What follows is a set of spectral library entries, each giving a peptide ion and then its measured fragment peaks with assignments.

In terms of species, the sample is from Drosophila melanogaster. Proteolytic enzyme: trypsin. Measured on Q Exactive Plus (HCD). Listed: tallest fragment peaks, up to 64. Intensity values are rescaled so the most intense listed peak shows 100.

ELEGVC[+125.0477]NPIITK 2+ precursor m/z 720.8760
101.498|5
102.056|28 a1
110.072|3
118.841|4
120.081|5
129.103|17 y1-H2O
130.050|2
130.087|5 y1-NH3
136.076|6
137.117|3
141.066|3
147.113|13 y1
157.097|3 int GV
169.061|3 int EG-H2O
183.150|4 int PI-CO
187.072|31 int EG
197.129|41
201.070|9
211.144|4 int PI
215.139|88 a2
225.124|43 b2-H2O
230.150|4 y2-H2O
240.135|10
243.134|37 b2
248.161|36 y2
258.145|4
268.130|4 int EGV-H2O
286.140|5 int EGV
300.156|3 int LEG
324.228|4 int PII
325.188|5 int NPI
326.171|4
343.108|8 int C[+125.0477]N
354.166|16 b3-H2O
361.245|23 y3
372.176|7 b3
393.178|2
411.188|30 b4-H2O
415.183|2
429.198|4 b4
438.272|3 int NPII
457.243|6 y7²⁺
464.251|5
474.329|2 y4
482.261|13
496.186|3
500.272|7 a5
506.779|3 y8²⁺
510.257|8 b5-H2O
525.247|4
528.267|4 b5
553.245|10 int C[+125.0477]NPI
571.382|40 y5
599.810|3 y10²⁺
610.229|4
664.334|6
666.328|4
685.425|23 y6
822.415|3
913.482|100 y7
1012.550|14 y8
1069.572|69 y9
1180.606|6 y10-H2O
1198.615|41 y10
P(correct): 99%

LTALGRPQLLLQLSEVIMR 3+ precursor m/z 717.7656
152.107|8
171.149|9
175.119|12 y1
185.092|10
185.128|9 int AL
187.144|43 a2
197.129|25 b2-H2O
199.181|8 int LL-CO
215.139|36 b2
227.175|9 int LL
242.150|18 int QL
256.129|21
268.166|28 b3-H2O
272.160|8
276.134|11
286.176|10 b3
306.159|9 y2
312.101|10
327.166|9
330.112|9
340.096|7
358.107|9
419.245|16 y3
442.194|18
461.795|7
475.793|27 b9²⁺
479.264|10 y8-H2O²⁺
518.312|19 y4
523.330|8 b10-H2O²⁺
532.335|28 b10²⁺
550.272|8
555.277|13
588.877|12 b11²⁺
612.384|7 b6
647.355|22 y5
652.906|15 b12²⁺
665.410|7
680.433|26
709.450|9
719.401|7
734.387|100 y6
779.501|30
819.454|40
837.496|10 b8
847.471|67 y7
870.455|23
877.011|40 y15²⁺
878.578|19
932.538|7
933.553|30 y16²⁺
950.578|30 b9
958.506|9 y8-NH3
960.566|8 y17-NH3²⁺
969.072|98 y17²⁺
975.529|51 y8
983.539|10
1011.575|19
1019.595|26 y18²⁺
1063.662|37 b10
1088.613|27 y9
1106.682|8
1176.747|23 b11
1233.682|7
1304.806|10 b12
P(correct): 99%